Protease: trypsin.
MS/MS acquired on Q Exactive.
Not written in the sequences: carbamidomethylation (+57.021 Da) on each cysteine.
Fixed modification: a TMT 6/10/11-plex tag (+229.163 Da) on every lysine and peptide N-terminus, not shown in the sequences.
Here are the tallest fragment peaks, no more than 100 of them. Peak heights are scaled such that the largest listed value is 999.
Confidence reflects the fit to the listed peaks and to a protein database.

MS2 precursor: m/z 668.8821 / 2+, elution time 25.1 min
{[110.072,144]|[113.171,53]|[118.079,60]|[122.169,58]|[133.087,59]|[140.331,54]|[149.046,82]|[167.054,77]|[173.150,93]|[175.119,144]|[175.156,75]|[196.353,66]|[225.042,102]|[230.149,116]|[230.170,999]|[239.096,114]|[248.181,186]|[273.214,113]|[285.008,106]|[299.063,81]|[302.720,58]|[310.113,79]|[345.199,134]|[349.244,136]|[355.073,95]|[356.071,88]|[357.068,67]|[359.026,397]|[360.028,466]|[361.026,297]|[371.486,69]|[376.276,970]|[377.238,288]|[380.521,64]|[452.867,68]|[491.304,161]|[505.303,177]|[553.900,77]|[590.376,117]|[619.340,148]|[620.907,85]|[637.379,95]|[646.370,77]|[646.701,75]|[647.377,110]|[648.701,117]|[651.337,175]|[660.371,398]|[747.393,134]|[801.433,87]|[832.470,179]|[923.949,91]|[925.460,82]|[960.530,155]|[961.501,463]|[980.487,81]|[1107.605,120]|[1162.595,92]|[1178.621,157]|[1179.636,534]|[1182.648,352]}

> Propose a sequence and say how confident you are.
FQNQVDK
Reliability: near certain
Close rivals: none

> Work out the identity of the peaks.
m/z 376.276: y(1)
m/z 491.304: y(2)
m/z 590.376: y(3)
m/z 832.470: y(5)
m/z 960.530: y(6)
m/z 377.238: b(1)
m/z 505.303: b(2)
m/z 619.340: b(3)
m/z 747.393: b(4)
m/z 961.501: b(6)
m/z 349.244: a(1)
m/z 660.371: parent-NH3^2
m/z 230.170: whole tag

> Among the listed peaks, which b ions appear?
b1, b2, b3, b4 and b6.

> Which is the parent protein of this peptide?
Choline-phosphate cytidylyltransferase B (Pcyt1b, Q811Q9), residues 242 to 248.

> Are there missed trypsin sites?
No site was missed.